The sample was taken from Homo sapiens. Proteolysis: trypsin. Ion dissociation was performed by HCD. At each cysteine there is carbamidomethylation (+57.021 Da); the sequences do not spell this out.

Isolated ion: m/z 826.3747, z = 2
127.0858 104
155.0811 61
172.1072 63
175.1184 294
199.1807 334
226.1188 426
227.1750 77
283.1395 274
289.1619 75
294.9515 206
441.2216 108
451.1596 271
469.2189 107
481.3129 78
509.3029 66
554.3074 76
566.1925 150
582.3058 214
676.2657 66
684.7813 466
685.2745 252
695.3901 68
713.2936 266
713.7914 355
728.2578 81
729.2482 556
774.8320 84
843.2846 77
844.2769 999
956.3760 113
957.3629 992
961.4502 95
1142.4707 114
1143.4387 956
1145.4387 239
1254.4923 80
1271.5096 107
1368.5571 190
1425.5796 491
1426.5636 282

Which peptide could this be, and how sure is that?
LLGPQ[+0.9840]WLDYDCDR
Probability: 0.99

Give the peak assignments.
175.1184 = y1, 199.1807 = a2, 227.1750 = b2, 676.2657 = y10-NH3 2+, 684.7813 = y10 2+, 713.2936 = y11 2+, 713.7914 = y11 2+ iso1, 728.2578 = y5, 843.2846 = y6, 956.3760 = y7, 1142.4707 = y8, 1254.4923 = y9-NH3, 1271.5096 = y9, 1368.5571 = y10, 1425.5796 = y11

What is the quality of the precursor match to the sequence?
A theoretical m/z of 826.3747 puts the error at 0.0 ppm.